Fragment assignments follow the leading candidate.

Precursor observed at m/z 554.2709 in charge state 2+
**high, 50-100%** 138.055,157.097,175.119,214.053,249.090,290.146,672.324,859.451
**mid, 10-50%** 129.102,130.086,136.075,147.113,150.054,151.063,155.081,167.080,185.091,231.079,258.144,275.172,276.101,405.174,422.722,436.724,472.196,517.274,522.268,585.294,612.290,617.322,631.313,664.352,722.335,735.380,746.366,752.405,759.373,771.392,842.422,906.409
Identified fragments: 147.113 y1 +K, 275.172 y2 +Q, 617.322 y5 +ENV, 746.366 y6 +E, 859.451 y7 +L, 249.090 b2 +TM(+15.99), 129.102 y1-H2O, 130.086 y1-NH3, 258.144 y2-NH3, 842.422 y7-NH3, 185.091 b2-CH4SO, 231.079 b2-H2O, 522.268 parent-CH4SO^2
Matches:
1) TM(+15.99)LEENVQK, secure
Formula: C45H78N12O18S | Precursor error: -0.5 ppm | Matched intensity: 36% | Backbone bonds with an ion: 5 of 8 | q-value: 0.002 | Observed mass: 1106.527 Da
Further peaks fit a co-eluting peptide: VTM(+15.99)QNLNDR, 2+, precursor 553.77. Ions: 175.119 y1, 290.146 y2, 517.274 y4, 631.313 y5, 759.373 y6, 906.409 y7

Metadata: Enzymatic digestion was performed using trypsin. Data acquired on Q Exactive HF.